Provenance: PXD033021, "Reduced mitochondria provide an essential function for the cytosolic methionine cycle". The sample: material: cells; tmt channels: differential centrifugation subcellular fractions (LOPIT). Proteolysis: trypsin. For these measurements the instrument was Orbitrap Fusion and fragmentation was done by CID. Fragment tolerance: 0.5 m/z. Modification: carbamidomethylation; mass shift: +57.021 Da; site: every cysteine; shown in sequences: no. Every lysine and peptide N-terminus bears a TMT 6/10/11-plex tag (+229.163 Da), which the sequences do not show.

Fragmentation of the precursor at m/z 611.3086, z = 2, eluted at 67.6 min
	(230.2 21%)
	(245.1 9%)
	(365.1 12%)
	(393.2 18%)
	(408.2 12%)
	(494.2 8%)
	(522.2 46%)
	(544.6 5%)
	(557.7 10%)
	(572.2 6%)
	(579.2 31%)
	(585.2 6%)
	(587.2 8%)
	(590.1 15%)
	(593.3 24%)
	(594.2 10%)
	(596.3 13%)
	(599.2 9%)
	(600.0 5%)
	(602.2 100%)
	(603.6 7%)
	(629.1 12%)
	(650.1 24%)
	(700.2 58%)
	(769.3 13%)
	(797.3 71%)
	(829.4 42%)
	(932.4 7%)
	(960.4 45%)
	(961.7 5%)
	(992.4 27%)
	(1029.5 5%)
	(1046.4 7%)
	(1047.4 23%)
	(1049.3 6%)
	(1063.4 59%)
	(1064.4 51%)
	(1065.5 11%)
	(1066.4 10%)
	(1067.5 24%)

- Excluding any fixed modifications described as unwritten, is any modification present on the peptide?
  The answer is no.

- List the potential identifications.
  YEAGFYSR [99%]

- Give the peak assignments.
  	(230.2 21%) none
	(245.1 9%) y2-NH3
	(365.1 12%) a1
	(393.2 18%) b1
	(408.2 12%) none
	(494.2 8%) a2
	(522.2 46%) b2
	(544.6 5%) none
	(557.7 10%) none
	(572.2 6%) y4
	(579.2 31%) none
	(585.2 6%) none
	(587.2 8%) none
	(590.1 15%) none
	(593.3 24%) b3
	(594.2 10%) b3 isotope
	(596.3 13%) none
	(599.2 9%) none
	(600.0 5%) none
	(602.2 100%) precursor-H2O++
	(603.6 7%) none
	(629.1 12%) y5
	(650.1 24%) b4
	(700.2 58%) y6
	(769.3 13%) none
	(797.3 71%) b5
	(829.4 42%) y7
	(932.4 7%) a6
	(960.4 45%) b6
	(961.7 5%) none
	(992.4 27%) none
	(1029.5 5%) b7-H2O
	(1046.4 7%) none
	(1047.4 23%) b7
	(1049.3 6%) none
	(1063.4 59%) none
	(1064.4 51%) none
	(1065.5 11%) none
	(1066.4 10%) none
	(1067.5 24%) none

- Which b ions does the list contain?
  b1, b2, b3, b4, b5, b6 and b7.